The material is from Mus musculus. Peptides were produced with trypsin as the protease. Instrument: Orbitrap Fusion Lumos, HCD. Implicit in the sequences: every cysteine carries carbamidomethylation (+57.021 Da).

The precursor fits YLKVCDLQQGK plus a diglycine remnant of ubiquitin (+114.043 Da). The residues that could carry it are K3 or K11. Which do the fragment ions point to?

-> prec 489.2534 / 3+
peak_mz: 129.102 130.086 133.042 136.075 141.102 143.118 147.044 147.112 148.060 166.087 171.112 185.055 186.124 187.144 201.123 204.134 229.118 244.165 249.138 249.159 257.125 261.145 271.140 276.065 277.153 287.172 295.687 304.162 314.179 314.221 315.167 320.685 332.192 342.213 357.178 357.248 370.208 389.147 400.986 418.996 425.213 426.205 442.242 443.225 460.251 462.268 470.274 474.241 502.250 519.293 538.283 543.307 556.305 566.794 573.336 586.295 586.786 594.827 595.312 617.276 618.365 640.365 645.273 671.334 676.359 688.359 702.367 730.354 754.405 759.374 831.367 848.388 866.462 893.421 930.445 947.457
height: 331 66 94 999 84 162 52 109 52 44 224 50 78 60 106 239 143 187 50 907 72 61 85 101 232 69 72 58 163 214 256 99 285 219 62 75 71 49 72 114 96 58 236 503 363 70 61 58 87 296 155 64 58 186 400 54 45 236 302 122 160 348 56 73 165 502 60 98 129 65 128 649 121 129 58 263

The site that agrees with y5 at 573.336, y6 at 688.359 and y7 at 848.388 is K3 and not K11. YLK[+114.0429]VCDLQQGK, with K3 as the site.

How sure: 99%
Peak assignments: 147.112 -> y1, 204.134 -> y2, 332.192 -> y3, 460.251 -> y4, 573.336 -> y5, 287.172 -> y5++, 688.359 -> y6, 848.388 -> y7, 947.457 -> y8, 474.241 -> y8++, 595.312 -> y9++, 277.153 -> b2, 519.293 -> b3, 618.365 -> b4, 893.421 -> b6, 129.102 -> y1-H2O, 130.086 -> y1-NH3, 186.124 -> y2-H2O, 315.167 -> y3-NH3, 442.242 -> y4-H2O, 443.225 -> y4-NH3, 556.305 -> y5-NH3, 671.334 -> y6-NH3, 831.367 -> y7-NH3, 930.445 -> y8-NH3, 586.295 -> y9-H2O++, 586.786 -> y9-NH3++, 249.159 -> a2, 201.123 -> int. DL-CO, 229.118 -> int. DL, 257.125 -> int. QQ, 276.065 -> int. CD, 314.221 -> int. K[+114.0429]V-CO, 342.213 -> int. K[+114.0429]V, 357.178 -> int. DLQ, 370.208 -> int. LQQ, 389.147 -> int. CDL, 133.042 -> imm C(cam), 136.075 -> imm Y